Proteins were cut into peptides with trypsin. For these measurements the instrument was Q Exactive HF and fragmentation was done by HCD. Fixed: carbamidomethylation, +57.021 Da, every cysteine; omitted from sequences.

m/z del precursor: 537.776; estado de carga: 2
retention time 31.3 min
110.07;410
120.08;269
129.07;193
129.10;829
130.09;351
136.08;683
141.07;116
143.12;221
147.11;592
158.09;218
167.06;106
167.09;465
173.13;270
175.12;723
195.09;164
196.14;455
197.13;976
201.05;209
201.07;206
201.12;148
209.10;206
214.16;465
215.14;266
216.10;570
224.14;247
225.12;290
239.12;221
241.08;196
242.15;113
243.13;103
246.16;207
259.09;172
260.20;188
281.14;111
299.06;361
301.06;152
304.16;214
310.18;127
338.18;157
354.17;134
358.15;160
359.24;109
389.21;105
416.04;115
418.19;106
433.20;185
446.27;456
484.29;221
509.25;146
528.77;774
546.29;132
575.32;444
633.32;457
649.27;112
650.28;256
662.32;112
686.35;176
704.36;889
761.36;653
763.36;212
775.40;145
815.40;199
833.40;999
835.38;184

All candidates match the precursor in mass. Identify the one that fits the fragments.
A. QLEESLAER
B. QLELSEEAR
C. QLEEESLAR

The answer is QLEEESLAR, option C. b and y ions that find a matching peak: 6 for A, 5 for B and 8 for C.

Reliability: secure, 99%
Assignments: 158.09: y1-NH3 | 175.12: y1 | 214.16: a2 | 224.14: b2-H2O | 225.12: b2-NH3 | 242.15: b2 | 246.16: y2 | 354.17: b3-NH3 | 359.24: y3 | 446.27: y4 | 528.77: precursor-H2O++ | 575.32: y5 | 686.35: y6-H2O | 704.36: y6 | 815.40: y7-H2O | 833.40: y7